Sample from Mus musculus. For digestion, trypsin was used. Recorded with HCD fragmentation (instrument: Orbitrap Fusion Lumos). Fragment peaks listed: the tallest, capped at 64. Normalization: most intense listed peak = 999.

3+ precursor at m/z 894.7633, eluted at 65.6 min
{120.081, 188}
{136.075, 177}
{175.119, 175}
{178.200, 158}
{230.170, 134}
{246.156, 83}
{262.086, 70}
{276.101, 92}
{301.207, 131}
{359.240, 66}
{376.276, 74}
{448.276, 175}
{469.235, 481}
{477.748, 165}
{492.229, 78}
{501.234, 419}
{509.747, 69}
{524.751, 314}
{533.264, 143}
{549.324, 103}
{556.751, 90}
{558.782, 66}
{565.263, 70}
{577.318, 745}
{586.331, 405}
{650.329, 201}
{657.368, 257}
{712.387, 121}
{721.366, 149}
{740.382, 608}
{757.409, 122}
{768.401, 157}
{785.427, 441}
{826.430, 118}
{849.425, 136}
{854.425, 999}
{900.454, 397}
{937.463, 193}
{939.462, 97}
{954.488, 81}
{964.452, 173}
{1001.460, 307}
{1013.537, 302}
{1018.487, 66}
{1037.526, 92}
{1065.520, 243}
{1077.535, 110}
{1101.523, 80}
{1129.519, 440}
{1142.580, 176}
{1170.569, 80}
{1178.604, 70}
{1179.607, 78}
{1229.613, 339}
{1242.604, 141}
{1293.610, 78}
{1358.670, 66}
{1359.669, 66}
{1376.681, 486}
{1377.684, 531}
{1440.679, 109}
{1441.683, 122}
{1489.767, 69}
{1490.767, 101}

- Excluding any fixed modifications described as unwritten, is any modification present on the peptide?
  Yes. Modification list: a TMT 6/10/11-plex tag on the N-terminus, oxidation on M6 and oxidation on M18.

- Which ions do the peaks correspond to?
  175.119 y(1), 246.156 y(2), 359.240 y(3), 650.329 y(6), 721.366 y(7), 849.425 y(8), 964.452 y(9), 1077.535 y(10), 1293.610 y(12), 1440.679 y(13), 301.207 b(1), 448.276 b(2), 577.318 b(3), 740.382 b(4), 854.425 b(5), 1001.460 b(6), 1129.519 b(7), 1242.604 b(8), 586.331 y(6)-CH4SO, 657.368 y(7)-CH4SO, 785.427 y(8)-CH4SO, 900.454 y(9)-CH4SO, 1013.537 y(10)-CH4SO, 1142.580 y(11)-CH4SO, 1229.613 y(12)-CH4SO, 1376.681 y(13)-CH4SO, 1489.767 y(14)-CH4SO, 937.463 b(6)-CH4SO, 1065.520 b(7)-CH4SO, 1178.604 b(8)-CH4SO, 549.324 a(3), 712.387 a(4), 826.430 a(5), 1101.523 a(7), 262.086 internal NM(ox), 276.101 internal M(ox)Q, 120.081 immonium F, 136.075 immonium Y, 230.170 cleaved tag, 1179.607 b(8)-CH4SO 13C, 1377.684 y(13)-CH4SO 13C, 1441.683 y(13) 13C, 1490.767 y(14)-CH4SO 13C

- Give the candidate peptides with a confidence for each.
  (tmt)-AFEYNM(ox)QIFSELDQAGSM(ox)LAR
Posterior probability: 99%

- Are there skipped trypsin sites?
  Missed cleavages: none.